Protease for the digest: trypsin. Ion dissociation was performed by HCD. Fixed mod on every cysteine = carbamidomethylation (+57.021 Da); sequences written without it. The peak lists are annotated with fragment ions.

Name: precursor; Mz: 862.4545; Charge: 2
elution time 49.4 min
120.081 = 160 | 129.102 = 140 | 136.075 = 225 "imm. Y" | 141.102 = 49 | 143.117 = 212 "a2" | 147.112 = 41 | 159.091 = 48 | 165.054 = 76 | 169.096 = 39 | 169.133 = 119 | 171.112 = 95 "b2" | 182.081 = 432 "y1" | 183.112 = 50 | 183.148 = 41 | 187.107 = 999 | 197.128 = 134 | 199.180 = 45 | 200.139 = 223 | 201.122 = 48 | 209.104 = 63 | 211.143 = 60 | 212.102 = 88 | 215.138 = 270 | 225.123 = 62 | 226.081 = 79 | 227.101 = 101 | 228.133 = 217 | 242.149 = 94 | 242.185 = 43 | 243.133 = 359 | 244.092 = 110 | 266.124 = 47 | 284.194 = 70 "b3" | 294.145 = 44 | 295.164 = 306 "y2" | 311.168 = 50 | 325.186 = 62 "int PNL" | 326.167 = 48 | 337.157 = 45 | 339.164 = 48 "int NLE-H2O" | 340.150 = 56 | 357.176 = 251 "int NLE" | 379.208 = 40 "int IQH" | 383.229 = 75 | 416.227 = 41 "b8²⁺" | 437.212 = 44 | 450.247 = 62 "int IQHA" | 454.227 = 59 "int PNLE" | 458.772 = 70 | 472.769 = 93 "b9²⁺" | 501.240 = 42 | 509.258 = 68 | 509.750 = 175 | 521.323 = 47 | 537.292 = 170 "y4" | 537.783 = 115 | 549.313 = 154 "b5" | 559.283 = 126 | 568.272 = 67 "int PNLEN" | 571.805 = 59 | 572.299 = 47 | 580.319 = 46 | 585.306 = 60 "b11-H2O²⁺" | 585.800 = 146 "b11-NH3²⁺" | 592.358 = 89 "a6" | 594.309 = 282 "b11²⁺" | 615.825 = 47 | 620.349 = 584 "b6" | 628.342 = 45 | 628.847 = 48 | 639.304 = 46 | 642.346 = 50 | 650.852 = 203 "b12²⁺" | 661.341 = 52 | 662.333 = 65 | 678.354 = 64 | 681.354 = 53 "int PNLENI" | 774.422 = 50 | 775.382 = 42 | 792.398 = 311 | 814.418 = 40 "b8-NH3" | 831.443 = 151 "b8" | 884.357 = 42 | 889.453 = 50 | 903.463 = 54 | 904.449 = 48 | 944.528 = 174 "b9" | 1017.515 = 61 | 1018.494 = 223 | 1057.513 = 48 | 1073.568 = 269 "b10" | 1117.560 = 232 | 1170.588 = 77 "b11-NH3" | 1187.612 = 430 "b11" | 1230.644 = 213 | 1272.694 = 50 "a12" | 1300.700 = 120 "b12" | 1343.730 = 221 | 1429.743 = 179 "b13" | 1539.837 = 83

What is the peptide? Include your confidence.
1) GIIQHAPNLENIELY (prob. 0.99)

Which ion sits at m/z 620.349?
The annotation at m/z 620.349 is b6, which stands for the first 6 residues (GIIQHA), charge 1+.